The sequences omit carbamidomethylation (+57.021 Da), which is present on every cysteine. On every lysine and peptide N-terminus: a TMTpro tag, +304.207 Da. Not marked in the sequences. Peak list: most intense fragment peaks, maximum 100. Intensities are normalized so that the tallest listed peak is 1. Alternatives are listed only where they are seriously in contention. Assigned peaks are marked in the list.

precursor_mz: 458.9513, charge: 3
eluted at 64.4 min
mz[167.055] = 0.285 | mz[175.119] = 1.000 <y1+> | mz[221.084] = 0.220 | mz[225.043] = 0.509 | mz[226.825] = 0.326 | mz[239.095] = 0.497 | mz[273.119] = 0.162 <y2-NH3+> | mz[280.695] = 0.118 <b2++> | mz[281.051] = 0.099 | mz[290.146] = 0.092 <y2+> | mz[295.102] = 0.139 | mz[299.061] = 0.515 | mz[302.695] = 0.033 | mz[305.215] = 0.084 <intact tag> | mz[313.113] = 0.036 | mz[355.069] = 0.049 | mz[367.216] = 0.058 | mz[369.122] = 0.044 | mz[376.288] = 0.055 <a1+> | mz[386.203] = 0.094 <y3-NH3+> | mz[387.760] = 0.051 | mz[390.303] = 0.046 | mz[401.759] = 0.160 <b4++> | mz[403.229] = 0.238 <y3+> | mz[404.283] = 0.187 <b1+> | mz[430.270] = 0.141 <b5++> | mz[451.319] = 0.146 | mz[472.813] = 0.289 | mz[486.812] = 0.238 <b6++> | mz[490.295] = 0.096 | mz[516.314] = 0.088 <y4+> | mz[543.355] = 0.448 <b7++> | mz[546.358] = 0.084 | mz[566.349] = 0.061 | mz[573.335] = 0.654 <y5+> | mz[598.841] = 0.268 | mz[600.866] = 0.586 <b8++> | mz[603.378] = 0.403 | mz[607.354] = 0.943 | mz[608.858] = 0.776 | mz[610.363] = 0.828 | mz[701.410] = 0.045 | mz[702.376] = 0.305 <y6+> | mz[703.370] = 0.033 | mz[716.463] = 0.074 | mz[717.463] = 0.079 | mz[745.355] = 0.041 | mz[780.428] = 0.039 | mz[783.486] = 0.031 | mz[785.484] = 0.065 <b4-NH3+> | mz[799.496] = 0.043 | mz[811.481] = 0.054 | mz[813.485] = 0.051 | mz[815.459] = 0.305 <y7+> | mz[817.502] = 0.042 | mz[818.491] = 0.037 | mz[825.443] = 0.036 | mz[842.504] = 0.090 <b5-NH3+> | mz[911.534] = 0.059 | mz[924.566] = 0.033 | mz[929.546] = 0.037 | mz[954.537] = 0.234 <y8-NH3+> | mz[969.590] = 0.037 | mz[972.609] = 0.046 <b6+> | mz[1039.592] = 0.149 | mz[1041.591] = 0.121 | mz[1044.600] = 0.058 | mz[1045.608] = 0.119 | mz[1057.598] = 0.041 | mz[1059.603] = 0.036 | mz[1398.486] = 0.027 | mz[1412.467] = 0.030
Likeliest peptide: VRLEGILDR (0.99)
Elemental formula: C54[13C]7H108N16[15N]2O17; Mass error: +0.4 ppm; Backbone bonds with an ion: 8 of 8; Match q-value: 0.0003; From protein: Phosphoenolpyruvate synthase (ppsA, Q6MIK2); Protein positions: 55-63; Organism: Bdellovibrio bacteriovorus; Neutral mass: 1373.832 Da

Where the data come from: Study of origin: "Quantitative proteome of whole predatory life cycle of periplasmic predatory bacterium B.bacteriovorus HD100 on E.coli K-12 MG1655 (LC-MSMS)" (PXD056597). Sample: Bdellovibrio bacteriovorus HD100. The sample: strain: HD100 and K-12 MG1655; material: cell pellet; genotype: wild type; medium: Ca/HEPES buffer. The peptides come from proteins digested with trypsin. MS/MS acquired on Orbitrap Fusion Lumos.